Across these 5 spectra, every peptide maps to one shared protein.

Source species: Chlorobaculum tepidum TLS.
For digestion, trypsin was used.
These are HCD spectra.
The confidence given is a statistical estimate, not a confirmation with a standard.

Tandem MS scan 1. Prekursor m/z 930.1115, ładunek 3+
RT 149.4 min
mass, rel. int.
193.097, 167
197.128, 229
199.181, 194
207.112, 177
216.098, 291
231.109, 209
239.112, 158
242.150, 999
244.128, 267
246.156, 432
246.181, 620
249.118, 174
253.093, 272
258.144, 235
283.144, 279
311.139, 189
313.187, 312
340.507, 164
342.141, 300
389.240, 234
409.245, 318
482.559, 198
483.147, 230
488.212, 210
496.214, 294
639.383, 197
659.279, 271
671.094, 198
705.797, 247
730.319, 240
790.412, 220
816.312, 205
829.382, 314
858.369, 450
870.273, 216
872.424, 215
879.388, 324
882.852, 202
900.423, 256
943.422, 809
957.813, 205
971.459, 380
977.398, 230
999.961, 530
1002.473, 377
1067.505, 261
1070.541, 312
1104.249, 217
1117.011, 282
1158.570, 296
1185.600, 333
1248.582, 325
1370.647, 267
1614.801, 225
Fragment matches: 242.150 -> b3+ | 246.181 -> y2+ | 313.187 -> b4+ | 409.245 -> y3+ | 483.147 -> internal HDDD | 790.412 -> y6+ | 829.382 -> b8+ | 872.424 -> a9+ | 900.423 -> b9+ | 943.422 -> b18++ | 971.459 -> b10+ | 999.961 -> b19++ | 1117.011 -> b21++ | 1248.582 -> y10+
Sequence: GLAAYTDHAAVLGYHDDDIYAFYVK
Chance of being right: 99%

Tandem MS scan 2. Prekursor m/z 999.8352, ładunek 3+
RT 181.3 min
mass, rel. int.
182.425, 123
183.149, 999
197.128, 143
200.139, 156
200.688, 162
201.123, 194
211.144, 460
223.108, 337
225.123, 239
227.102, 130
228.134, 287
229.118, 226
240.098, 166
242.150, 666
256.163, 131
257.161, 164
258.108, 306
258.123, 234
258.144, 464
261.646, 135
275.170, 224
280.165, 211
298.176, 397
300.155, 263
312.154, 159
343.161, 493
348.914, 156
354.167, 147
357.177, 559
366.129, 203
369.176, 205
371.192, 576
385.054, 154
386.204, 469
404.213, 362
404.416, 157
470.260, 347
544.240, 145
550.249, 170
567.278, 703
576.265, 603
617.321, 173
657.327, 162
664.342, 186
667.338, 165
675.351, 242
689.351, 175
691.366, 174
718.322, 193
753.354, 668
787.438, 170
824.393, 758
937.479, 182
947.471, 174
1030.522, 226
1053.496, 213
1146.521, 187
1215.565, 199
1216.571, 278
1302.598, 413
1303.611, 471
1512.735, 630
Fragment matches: 183.149 -> internal LP-CO | 200.139 -> internal NI-CO | 201.123 -> internal IS | 211.144 -> internal LP | 225.123 -> b2-NH3+ | 228.134 -> internal NI | 229.118 -> internal EV | 240.098 -> internal QE-H2O | 242.150 -> b2+ | 257.161 -> y2-H2O+ | 258.108 -> internal QE | 258.123 -> internal AW | 258.144 -> y2-NH3+ | 275.170 -> y2+ | 280.165 -> internal PIS-H2O | 298.176 -> internal PIS | 300.155 -> internal GLE | 343.161 -> internal IND | 354.167 -> b3-NH3+ | 357.177 -> internal QEV | 366.129 -> internal SYD | 371.192 -> b3+ | 386.204 -> y3-H2O+ | 404.213 -> y3+ | 470.260 -> b4+ | 550.249 -> y4-NH3+ | 567.278 -> y4+ | 576.265 -> internal PISYD | 657.327 -> b6-NH3+ | 689.351 -> internal PISYDI | 753.354 -> y5+ | 787.438 -> b7+ | 824.393 -> y6+ | 937.479 -> y7+ | 1030.522 -> b9+ | 1215.565 -> y9+ | 1216.571 -> y9+ iso1 | 1302.598 -> y10+ | 1303.611 -> y10+ iso1 | 1512.735 -> y12+
Sequence: LQEVFGLENINDLPISYDIAWYEQK
Chance of being right: 99%

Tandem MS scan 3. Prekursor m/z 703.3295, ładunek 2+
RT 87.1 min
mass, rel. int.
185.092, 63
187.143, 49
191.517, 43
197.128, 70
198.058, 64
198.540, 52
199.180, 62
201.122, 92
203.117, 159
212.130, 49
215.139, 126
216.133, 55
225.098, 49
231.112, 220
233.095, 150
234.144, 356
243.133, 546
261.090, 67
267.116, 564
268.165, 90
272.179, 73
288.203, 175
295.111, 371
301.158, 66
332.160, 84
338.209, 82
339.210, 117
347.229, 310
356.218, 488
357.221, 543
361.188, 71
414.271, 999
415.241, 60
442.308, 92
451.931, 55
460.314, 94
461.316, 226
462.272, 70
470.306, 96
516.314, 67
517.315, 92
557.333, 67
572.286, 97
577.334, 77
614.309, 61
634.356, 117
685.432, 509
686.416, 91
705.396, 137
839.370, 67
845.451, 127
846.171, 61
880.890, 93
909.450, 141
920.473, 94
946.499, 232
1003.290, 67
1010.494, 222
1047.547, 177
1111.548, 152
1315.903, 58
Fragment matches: 231.112 -> b2-CH4SO+ | 267.116 -> a2+ | 268.165 -> internal PGL | 295.111 -> b2+ | 332.160 -> b3-CH4SO+ | 414.271 -> y4+ | 577.334 -> y5+ | 634.356 -> y6+ | 705.396 -> y7+ | 845.451 -> y9-CH4SO+ | 909.450 -> y9+ | 946.499 -> y10-CH4SO+ | 1010.494 -> y10+ | 1047.547 -> y11-CH4SO+ | 1111.548 -> y11+
Sequence: M[Oxidation]FTTGM[Oxidation]AGYPGLK
Chance of being right: 99%

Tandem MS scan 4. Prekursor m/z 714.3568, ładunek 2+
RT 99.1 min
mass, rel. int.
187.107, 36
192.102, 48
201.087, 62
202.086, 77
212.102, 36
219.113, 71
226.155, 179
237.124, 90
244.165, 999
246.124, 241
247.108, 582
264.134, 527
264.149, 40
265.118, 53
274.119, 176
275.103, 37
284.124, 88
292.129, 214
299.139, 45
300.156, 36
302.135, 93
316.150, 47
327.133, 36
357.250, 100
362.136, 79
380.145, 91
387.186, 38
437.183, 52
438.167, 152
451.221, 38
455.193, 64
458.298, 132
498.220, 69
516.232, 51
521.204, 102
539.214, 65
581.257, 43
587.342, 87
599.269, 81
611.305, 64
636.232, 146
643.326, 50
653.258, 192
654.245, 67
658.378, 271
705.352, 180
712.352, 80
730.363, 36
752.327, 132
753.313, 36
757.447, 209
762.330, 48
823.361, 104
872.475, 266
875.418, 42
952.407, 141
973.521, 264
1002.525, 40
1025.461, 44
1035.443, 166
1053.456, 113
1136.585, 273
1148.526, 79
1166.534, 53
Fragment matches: 201.087 -> internal AE | 226.155 -> y2-H2O+ | 237.124 -> internal YT-CO | 244.165 -> y2+ | 247.108 -> internal YT-H2O | 264.134 -> a2+ | 265.118 -> internal YT | 274.119 -> b2-H2O+ | 275.103 -> b2-NH3+ | 284.124 -> internal AET-H2O | 292.129 -> b2+ | 299.139 -> internal YY-CO | 300.156 -> internal VAE | 302.135 -> internal AET | 316.150 -> internal TDV | 327.133 -> internal YY | 357.250 -> y3+ | 362.136 -> internal YTD-H2O | 380.145 -> internal YTD | 387.186 -> internal TDVA | 437.183 -> b3-H2O+ | 438.167 -> b3-NH3+ | 455.193 -> b3+ | 458.298 -> y4+ | 539.214 -> b4-NH3+ | 587.342 -> y5+ | 653.258 -> b5-H2O+ | 654.245 -> b5-NH3+ | 658.378 -> y6+ | 705.352 -> prec-H2O++ | 752.327 -> b6-H2O+ | 753.313 -> b6-NH3+ | 757.447 -> y7+ | 823.361 -> b7-H2O+ | 872.475 -> y8+ | 952.407 -> b8-H2O+ | 973.521 -> y9+ | 1053.456 -> b9-H2O+ | 1136.585 -> y10+ | 1166.534 -> b10-H2O+
Sequence: QYYTDVAETLPK
Chance of being right: 99%

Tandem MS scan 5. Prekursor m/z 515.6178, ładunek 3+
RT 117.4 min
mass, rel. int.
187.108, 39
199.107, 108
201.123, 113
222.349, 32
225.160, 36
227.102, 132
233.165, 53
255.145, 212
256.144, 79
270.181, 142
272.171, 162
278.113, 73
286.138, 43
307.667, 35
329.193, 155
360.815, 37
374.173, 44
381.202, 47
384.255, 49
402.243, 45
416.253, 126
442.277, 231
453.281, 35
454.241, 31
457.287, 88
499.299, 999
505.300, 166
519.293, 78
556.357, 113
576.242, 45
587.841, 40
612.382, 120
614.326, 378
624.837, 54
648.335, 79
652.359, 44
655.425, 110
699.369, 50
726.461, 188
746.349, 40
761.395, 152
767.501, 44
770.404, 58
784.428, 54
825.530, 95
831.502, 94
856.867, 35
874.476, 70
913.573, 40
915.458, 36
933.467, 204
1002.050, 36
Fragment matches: 255.145 -> y2-NH3+ | 272.171 -> y2+ | 278.113 -> b2+ | 286.138 -> internal LGD | 442.277 -> y4+ | 499.299 -> y5+ | 519.293 -> b4+ | 612.382 -> y6+ | 648.335 -> b5+ | 784.428 -> y8+ | 915.458 -> b8-H2O+ | 933.467 -> b8+
Sequence: YNKLELGDIGGIPR
Chance of being right: 99%
Apparently also in the isolation window: GVLFPDNLR/2 at m/z 515.79, with 270.181 -> b3+ | 402.243 -> y3+ | 614.326 -> y5+ | 761.395 -> y6+ | 874.476 -> y7+

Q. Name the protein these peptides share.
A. Hydroxylamine reductase (hcp, Q8KBT4).

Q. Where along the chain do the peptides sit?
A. GLAAYTDHAAVLGYHDDDIYAFYVK (145-169), MFTTGMAGYPGLK (312-324), QYYTDVAETLPK (400-411), YNKLELGDIGGIPR (425-438), LQEVFGLENINDLPISYDIAWYEQK (458-482).

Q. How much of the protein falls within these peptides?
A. 89 of 539 residues covered (17%).